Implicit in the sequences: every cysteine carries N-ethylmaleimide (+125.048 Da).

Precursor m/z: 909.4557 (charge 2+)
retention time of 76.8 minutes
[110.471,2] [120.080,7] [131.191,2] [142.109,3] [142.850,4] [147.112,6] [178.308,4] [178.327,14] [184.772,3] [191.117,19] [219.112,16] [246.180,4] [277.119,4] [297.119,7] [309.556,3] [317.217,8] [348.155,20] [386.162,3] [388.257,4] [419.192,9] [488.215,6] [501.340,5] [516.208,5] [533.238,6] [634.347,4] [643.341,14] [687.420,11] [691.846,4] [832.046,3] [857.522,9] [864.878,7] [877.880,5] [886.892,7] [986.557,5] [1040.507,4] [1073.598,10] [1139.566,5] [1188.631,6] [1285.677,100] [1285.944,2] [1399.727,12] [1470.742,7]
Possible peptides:
1. AFEANPDSEGIWLAAVK [99%]
PTMs: none; Precursor error: -1.5 ppm; Share of listed intensity explained: 77%; Bonds covered: 14 of 16; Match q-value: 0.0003; Measured neutral mass: 1816.897 Da; Residues whose order the peaks leave open: A1-F2, G10-I11
Labelled peaks: imm. F = 120.080 | y1 = 147.112 | a2 = 191.117 | b2 = 219.112 | y2 = 246.180 | internal FE = 277.119 | y3 = 317.217 | b3 = 348.155 | y4 = 388.257 | b4 = 419.192 | y5 = 501.340 | b5-NH3 = 516.208 | b5 = 533.238 | y12-H2O^2 = 634.347 | y12^2 = 643.341 | y6 = 687.420 | y13-NH3^2 = 691.846 | y8 = 857.522 | y9 = 986.557 | y10 = 1073.598 | y11 = 1188.631 | y12 = 1285.677 | y13 = 1399.727 | y14 = 1470.742

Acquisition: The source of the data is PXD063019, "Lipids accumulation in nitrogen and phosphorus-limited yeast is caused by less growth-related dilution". Species in the dataset: Yarrowia lipolytica and Rhodotorula toruloides. Conditions of this sample: strain: IFO0880; material: cells; method: label-free data-dependent acquisition, Orbitrap Fusion Lumos. Proteins were cut into peptides with trypsin. The fragmentation method was HCD.